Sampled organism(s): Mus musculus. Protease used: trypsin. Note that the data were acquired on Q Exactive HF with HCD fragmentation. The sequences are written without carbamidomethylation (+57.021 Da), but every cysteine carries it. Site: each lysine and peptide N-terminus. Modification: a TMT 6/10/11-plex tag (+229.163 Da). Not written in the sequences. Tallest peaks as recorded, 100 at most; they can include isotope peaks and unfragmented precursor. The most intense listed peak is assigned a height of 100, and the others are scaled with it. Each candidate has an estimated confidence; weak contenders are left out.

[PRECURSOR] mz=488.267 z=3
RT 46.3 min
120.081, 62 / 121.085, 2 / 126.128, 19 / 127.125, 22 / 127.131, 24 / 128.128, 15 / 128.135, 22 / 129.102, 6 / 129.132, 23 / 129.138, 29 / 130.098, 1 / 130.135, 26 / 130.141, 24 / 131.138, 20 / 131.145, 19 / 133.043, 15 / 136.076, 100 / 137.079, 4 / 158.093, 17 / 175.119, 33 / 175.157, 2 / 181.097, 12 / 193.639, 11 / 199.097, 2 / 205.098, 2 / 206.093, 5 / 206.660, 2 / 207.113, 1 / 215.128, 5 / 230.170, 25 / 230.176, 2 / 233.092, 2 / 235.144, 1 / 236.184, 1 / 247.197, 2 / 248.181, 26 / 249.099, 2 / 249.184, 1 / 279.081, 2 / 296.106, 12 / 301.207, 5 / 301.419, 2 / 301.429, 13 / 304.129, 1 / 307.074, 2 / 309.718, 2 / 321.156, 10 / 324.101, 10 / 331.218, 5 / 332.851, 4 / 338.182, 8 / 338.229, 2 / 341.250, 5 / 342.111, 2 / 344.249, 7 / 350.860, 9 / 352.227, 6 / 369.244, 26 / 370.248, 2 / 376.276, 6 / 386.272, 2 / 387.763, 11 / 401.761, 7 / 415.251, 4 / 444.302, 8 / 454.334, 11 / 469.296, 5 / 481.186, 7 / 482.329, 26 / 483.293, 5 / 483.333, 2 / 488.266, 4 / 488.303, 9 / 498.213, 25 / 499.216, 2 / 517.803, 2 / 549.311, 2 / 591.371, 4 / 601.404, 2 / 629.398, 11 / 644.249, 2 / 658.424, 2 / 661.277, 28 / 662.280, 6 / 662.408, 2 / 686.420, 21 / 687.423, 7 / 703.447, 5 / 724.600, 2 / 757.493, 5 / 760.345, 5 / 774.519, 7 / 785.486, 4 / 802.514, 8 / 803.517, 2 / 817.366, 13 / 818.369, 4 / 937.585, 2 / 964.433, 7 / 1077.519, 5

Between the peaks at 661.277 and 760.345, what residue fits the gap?
The interval measures 99.068 and matches valine (V), residue mass 99.068.

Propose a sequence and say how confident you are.
RLFGVYCYR
Posterior probability: 0.99
Lower-ranked matches: none close

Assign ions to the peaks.
120.08	imm. F
121.09	imm. F 13C
126.13	tag reporter
127.13	tag reporter
127.13	tag reporter
128.13	tag reporter
128.14	tag reporter
129.13	tag reporter
129.14	tag reporter
130.14	tag reporter
130.14	tag reporter
131.14	tag reporter
131.15	tag reporter
133.04	imm. C(cam)
136.08	imm. Y
137.08	imm. Y 13C
158.09	y1-17
175.12	y1
193.64	b1^2+
205.10	int(FG)
230.17	intact tag
296.11	int(YC-28)
321.16	y2-17
324.10	int(YC)
338.18	y2
352.23	b4^2+
386.27	b1
401.76	b5^2+
481.19	y3-17
482.33	b2-17
483.29	b6^2+
483.33	b2-17 13C
488.27	precursor^3+
498.21	y3
499.22	y3 13C
629.40	b3-17
644.25	y4-17
661.28	y4
662.28	y4 13C
686.42	b4-17
687.42	b4-17 13C
703.45	b4
760.35	y5
774.52	a5
785.49	b5-17
802.51	b5
803.52	b5 13C
817.37	y6
818.37	y6 13C
964.43	y7
1077.52	y8

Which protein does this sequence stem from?
Hyaluronan and proteoglycan link protein 4 (Hapln4, Q80WM4), residues 355 to 363.

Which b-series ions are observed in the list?
b1, b4, b5 and b6.